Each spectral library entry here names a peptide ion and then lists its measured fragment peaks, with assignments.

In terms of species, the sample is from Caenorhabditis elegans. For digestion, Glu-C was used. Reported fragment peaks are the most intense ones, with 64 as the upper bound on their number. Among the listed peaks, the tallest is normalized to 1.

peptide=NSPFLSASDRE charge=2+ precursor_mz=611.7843
[259.538:0.012]
[299.113:0.018]
[332.141:0.021]
[358.192:0.016]
[389.677:0.010]
[428.182:0.034]
[445.239:0.015]
[446.190:0.035]
[457.718:0.011]
[462.705:0.013]
[479.243:0.011]
[506.212:0.024] = y4
[541.276:0.011] = b5-H2O
[542.263:0.018] = b5-NH3
[554.762:0.061] = y10^2
[559.283:0.035] = b5
[569.149:0.011]
[572.319:0.013]
[577.257:0.046] = y5
[582.780:0.012]
[593.775:0.019]
[602.313:0.015]
[603.276:0.060] = precursor-NH3^2
[606.642:0.010]
[646.313:0.024] = b6
[664.288:0.227] = y6
[699.399:0.022]
[760.346:0.011] = y7-NH3
[771.416:0.013]
[777.384:0.202] = y7
[862.377:0.011]
[869.392:0.013]
[907.434:0.012]
[924.441:0.052] = y8
[942.429:0.044]
[962.384:0.019]
[1020.862:0.011]
[1021.499:1.000] = y9
[1022.633:0.012]
[1057.476:0.017]
[1204.541:0.191]
[1222.569:0.525] = precursor
Match confidence: secure